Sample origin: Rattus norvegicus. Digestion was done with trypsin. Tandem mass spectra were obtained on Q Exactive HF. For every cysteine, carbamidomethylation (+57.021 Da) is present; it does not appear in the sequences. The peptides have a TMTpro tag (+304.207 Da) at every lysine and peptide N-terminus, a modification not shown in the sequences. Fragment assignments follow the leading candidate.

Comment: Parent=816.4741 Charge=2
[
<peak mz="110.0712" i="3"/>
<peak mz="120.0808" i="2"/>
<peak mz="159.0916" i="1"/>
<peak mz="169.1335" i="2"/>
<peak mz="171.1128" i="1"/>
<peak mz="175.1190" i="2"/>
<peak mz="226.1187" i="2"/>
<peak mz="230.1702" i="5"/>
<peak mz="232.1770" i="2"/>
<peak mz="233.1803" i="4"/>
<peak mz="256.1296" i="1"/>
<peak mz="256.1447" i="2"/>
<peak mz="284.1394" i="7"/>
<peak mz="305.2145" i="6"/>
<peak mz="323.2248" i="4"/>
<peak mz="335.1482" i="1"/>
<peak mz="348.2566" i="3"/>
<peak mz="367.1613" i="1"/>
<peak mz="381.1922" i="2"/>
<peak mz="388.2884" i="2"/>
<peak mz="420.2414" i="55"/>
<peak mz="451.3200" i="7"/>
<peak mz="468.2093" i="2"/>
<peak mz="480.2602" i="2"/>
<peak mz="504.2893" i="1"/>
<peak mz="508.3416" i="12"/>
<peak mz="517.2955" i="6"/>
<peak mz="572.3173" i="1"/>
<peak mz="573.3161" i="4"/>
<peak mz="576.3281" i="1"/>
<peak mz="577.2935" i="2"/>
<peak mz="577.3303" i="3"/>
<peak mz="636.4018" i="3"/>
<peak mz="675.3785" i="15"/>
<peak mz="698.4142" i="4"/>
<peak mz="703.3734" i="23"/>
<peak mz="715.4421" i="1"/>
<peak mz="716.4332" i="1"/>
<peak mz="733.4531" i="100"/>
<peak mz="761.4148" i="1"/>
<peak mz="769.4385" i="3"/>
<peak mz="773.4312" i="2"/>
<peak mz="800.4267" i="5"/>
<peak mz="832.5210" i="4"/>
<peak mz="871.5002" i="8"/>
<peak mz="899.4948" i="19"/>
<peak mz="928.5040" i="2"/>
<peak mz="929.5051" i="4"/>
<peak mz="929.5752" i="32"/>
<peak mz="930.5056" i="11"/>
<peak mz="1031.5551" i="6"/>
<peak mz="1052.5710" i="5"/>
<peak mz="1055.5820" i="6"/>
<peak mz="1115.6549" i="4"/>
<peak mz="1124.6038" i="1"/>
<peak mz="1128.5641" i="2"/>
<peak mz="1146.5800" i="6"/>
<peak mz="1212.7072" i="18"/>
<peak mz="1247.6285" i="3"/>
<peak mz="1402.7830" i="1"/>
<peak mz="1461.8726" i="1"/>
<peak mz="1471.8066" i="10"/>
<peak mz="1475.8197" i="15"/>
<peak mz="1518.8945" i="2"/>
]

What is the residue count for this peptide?
9 residues in total.

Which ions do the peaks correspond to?
451.3200: y1 +K
508.3416: y2 +G
636.4018: y3 +Q
733.4531: y4 +P
832.5210: y5 +V
929.5752: y6 +P
1115.6549: y7 +W
1212.7072: y8 +P
420.2414: b1 +D
517.2955: b2 +P
703.3734: b3 +W
800.4267: b4 +P
899.4948: b5 +V
1124.6038: b7 +PQ
715.4421: y4-H2O
716.4332: y4-NH3
675.3785: a3
871.5002: a5
226.1187: int PQ
256.1447: int PW-CO
284.1394: int PW
381.1922: int PWP
480.2602: int PWPV
159.0916: immonium W
305.2145: intact tag

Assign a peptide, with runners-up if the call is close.
* DPWPVPQGK, probability 0.99

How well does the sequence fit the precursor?
From the calculated m/z, 816.4737, an error of +0.5 ppm follows.

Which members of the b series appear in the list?
b1, b2, b3, b4, b5 and b7.